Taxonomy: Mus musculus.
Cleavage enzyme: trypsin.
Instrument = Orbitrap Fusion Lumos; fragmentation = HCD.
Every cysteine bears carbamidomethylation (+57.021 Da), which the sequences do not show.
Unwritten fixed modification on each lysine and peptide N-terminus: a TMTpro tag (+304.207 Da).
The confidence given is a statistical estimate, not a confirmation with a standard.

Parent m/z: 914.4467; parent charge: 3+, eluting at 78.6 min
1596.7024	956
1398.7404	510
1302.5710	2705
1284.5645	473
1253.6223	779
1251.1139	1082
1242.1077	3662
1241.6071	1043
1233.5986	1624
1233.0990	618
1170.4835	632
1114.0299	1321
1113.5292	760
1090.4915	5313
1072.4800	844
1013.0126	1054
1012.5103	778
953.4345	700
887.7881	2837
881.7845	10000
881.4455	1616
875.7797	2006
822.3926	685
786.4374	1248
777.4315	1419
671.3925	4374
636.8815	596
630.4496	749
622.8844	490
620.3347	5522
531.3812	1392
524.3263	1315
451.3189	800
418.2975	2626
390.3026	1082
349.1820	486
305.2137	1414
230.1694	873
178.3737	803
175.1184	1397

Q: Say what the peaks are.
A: y1 +R = 175.1184; y3 +SS = 349.1820; y6 +ASI = 620.3347; y8 +SD = 822.3926; y9 +M = 953.4345; y10 +H = 1090.4915; y12 +PD = 1302.5710; b1 +I = 418.2975; b2 +L = 531.3812; b3 +V = 630.4496; b7^2 = 524.3263; b9^2 +PQ = 636.8815; y10-18 = 1072.4800; y12-18 = 1284.5645; y15-98 = 1596.7024; y21-98^2 = 1113.5292; b10-98^2 = 671.3925; b12-98^2 = 777.4315; b16-98^2 = 1012.5103; a1 = 390.3026; precursor-98^3 = 881.7845; tag ion = 305.2137; b16-98^2 iso1 = 1013.0126; y21-98^2 iso1 = 1114.0299

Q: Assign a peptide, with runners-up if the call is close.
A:
#1 ILVSSSRPQS(ph)PDHMSDASISSR - high, 99%

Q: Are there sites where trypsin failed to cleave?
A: Missed sites: 0.

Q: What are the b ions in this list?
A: b1, b2, b3, b7 and b9.

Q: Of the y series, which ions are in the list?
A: y1, y3, y6, y8, y9, y10 and y12.

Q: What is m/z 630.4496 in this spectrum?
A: mz=630.4496; ion=b3; description=the first 3 residues (ILV), charge 1+